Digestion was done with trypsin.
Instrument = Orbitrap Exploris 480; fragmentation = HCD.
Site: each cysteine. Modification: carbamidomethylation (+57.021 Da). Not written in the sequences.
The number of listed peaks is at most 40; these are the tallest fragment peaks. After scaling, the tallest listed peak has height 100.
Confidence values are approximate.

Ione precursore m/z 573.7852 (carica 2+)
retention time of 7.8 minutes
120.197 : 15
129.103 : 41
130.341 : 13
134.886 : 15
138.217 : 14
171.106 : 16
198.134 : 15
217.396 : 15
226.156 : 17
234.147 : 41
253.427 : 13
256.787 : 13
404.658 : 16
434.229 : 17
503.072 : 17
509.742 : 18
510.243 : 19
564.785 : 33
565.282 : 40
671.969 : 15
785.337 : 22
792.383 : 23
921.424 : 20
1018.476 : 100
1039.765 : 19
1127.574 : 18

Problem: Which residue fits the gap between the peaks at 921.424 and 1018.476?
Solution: That is a gap of 97.052, so it matches proline (P) (residue mass 97.053).

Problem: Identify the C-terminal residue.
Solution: Lysine, written K.

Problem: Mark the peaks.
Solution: 129.103 is y1-H2O+, 226.156 is b2+, 234.147 is y2+, 434.229 is y4+, 509.742 is y9++, 510.243 is y9++ 13C, 564.785 is prec-H2O++, 565.282 is prec-NH3++, 792.383 is y7+, 921.424 is y8+, 1018.476 is y9+

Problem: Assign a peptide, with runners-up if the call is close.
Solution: KPEDKDAESK
Chance of being right: 99%